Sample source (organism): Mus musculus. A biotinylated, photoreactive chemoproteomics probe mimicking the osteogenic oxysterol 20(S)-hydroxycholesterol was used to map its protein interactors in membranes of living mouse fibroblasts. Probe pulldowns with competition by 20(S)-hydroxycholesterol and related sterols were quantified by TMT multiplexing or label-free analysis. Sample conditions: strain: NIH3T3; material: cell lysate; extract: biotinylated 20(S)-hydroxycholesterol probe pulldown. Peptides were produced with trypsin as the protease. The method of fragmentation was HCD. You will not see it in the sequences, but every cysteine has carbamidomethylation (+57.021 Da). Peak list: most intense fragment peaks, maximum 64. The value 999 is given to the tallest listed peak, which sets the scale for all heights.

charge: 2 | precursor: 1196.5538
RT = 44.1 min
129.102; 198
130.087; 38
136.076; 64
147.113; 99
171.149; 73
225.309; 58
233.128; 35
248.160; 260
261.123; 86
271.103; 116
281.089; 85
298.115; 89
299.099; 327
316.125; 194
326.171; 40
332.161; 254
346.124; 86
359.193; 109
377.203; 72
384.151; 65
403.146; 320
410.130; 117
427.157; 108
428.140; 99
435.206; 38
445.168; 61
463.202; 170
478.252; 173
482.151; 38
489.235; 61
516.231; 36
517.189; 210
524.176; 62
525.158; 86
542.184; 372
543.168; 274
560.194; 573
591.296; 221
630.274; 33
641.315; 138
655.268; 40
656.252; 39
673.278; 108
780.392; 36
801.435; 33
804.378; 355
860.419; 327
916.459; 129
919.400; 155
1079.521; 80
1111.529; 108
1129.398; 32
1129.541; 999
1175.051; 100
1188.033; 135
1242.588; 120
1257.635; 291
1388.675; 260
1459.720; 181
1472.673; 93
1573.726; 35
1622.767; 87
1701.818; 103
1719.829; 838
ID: [Carbamyl]-NGTEDLPYAMKPIDYYTETK - 75%
Precursor neutral mass: 2391.093 Da
Fragment ions: 1129.54 [y9]; 1719.83 [y14]; 560.19 [b5]; 542.18 [b5-H2O]; 804.38 [y6]; 299.10 [b3-NH3]; 860.42 [y14²⁺]; 403.15 [internal GTED]; 1257.64 [y10]; 543.17 [b5-NH3]; 1388.68 [y11]; 248.16 [y2]; 332.16 [internal PYA]; 591.30 [internal PYAMK]; 129.10 [y1-H2O]; 316.13 [b3]; 1459.72 [y12]; 478.25 [y4]; 463.20 [internal PYAM]; 919.40 [y7]; 641.32 [y5]; 1188.03 [parent-NH3²⁺]; 359.19 [y3-H2O]; 427.16 [b4-H2O]; 1111.53 [y9-H2O]; 673.28 [b6]; 1701.82 [y14-H2O]; 428.14 [b4-NH3]; 147.11 [y1]; 298.12 [b3-H2O]; 1622.77 [y13]; 261.12 [internal PY]; 346.12 [internal TED]; 377.20 [y3]; 136.08 [imm(Y)]; 445.17 [b4]; 489.24 [internal DLPY]; 326.17 [internal DLP]; 655.27 [b6-H2O]; 656.25 [b6-NH3]; 130.09 [y1-NH3]; 233.13 [internal PY-CO]